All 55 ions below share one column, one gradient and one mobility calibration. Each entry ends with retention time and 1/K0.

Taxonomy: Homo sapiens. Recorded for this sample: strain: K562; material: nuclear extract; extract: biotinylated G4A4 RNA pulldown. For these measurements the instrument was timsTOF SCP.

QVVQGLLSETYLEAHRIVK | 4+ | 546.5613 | 32.3 min | 0.799
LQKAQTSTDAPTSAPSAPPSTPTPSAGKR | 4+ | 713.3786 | 12.9 min | 0.959
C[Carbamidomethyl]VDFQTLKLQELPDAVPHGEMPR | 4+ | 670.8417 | 31.6 min | 0.959
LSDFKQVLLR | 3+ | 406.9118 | 24.7 min | 0.738
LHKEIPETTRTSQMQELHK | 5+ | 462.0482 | 12.0 min | 0.794
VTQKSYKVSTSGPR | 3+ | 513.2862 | 8.6 min | 0.806
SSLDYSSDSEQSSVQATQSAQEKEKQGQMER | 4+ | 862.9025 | 16.4 min | 1.030
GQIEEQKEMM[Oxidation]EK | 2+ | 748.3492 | 10.2 min | 0.967
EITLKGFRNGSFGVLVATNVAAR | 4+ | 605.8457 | 32.0 min | 0.913
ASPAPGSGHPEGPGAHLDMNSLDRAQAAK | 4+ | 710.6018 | 17.6 min | 0.941
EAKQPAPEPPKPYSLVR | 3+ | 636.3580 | 17.2 min | 0.950
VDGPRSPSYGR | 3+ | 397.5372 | 10.3 min | 0.703
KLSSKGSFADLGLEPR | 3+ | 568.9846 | 21.6 min | 0.850
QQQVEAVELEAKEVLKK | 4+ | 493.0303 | 27.2 min | 0.739
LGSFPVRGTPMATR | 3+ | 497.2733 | 20.4 min | 0.780
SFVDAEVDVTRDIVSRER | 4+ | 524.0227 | 31.5 min | 0.790
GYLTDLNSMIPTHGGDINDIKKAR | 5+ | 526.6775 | 29.0 min | 0.807
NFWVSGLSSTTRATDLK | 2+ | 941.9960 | 29.3 min | 1.208
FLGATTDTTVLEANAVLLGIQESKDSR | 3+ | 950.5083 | 41.6 min | 1.168
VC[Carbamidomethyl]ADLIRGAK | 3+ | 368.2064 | 14.5 min | 0.689
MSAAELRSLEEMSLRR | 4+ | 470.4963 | 27.3 min | 0.767
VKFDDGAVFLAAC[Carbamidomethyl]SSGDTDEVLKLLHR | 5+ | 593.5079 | 39.0 min | 0.826
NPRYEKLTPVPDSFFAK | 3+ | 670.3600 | 25.7 min | 0.880
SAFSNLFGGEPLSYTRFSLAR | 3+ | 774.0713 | 41.0 min | 0.999
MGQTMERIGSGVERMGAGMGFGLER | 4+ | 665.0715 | 31.6 min | 0.931
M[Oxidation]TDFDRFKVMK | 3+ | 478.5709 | 19.7 min | 0.740
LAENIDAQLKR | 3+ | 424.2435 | 16.8 min | 0.741
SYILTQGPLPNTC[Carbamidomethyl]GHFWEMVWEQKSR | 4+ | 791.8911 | 37.9 min | 0.974
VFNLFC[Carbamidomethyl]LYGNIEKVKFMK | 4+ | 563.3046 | 41.9 min | 0.835
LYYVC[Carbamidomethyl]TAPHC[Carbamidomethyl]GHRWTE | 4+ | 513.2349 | 18.9 min | 0.812
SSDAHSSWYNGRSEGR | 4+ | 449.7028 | 11.7 min | 0.756
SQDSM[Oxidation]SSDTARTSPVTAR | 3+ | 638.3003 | 9.5 min | 0.847
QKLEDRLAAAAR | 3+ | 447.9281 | 15.3 min | 0.779
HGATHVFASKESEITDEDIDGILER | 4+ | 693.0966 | 26.8 min | 0.959
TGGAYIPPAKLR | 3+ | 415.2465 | 15.9 min | 0.780
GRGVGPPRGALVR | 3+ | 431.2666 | 11.6 min | 0.824
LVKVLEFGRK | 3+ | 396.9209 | 18.5 min | 0.687
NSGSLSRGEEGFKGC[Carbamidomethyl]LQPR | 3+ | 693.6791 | 16.5 min | 0.980
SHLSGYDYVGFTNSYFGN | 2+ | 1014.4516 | 35.1 min | 1.142
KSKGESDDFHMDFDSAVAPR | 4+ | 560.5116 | 21.6 min | 0.822
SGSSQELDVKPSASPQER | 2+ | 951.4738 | 13.4 min | 1.072
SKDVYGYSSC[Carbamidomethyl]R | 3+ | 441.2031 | 12.2 min | 0.731
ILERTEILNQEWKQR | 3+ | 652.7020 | 21.7 min | 0.922
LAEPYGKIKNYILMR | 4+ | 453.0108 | 27.7 min | 0.800
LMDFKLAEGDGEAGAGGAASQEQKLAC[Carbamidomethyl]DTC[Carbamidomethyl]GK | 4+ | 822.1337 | 25.6 min | 1.027
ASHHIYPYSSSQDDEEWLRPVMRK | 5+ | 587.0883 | 22.8 min | 0.825
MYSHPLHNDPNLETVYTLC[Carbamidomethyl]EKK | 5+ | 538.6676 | 22.1 min | 0.842
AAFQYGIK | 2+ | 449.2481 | 20.3 min | 0.788
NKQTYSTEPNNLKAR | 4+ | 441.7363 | 9.8 min | 0.768
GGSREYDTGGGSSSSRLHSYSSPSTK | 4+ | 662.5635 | 11.4 min | 0.899
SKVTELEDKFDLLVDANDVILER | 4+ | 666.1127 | 41.6 min | 0.911
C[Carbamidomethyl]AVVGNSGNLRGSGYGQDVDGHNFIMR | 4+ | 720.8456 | 22.9 min | 0.961
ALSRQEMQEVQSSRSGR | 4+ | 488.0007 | 13.0 min | 0.797
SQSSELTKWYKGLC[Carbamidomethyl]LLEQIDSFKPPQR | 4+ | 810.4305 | 40.6 min | 1.008
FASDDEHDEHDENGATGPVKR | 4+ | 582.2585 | 9.4 min | 0.852